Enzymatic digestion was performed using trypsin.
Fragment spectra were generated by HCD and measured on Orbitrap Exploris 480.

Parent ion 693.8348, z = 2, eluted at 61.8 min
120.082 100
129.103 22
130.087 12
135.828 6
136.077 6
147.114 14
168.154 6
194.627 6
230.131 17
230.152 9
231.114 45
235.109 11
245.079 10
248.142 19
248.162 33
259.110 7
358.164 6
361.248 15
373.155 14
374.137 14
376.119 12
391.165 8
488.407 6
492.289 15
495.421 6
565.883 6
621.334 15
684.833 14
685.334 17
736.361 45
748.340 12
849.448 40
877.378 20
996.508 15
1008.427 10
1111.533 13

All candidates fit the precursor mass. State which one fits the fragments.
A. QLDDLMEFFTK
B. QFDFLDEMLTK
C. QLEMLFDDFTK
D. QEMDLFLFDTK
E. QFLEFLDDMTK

Answer: B
Matched b and y ions stand at 2 for A, 10 for B, 2 for C, 2 for D and 3 for E.

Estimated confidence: high
Peak identities: 120.082 -> F immonium, 129.103 -> y1-18, 130.087 -> y1-17, 147.114 -> y1, 230.152 -> y2-18, 245.079 -> int. DE, 248.142 -> a2, 248.162 -> y2, 259.110 -> b2-17, 358.164 -> int. LDE, 361.248 -> y3, 373.155 -> b3-18, 374.137 -> b3-17, 376.119 -> int. DEM, 391.165 -> b3, 492.289 -> y4, 621.334 -> y5, 684.833 -> p-18^2+, 685.334 -> p-18^2+ isotope, 736.361 -> y6, 748.340 -> b6-18, 849.448 -> y7, 877.378 -> b7-18, 996.508 -> y8, 1008.427 -> b8-18, 1111.533 -> y9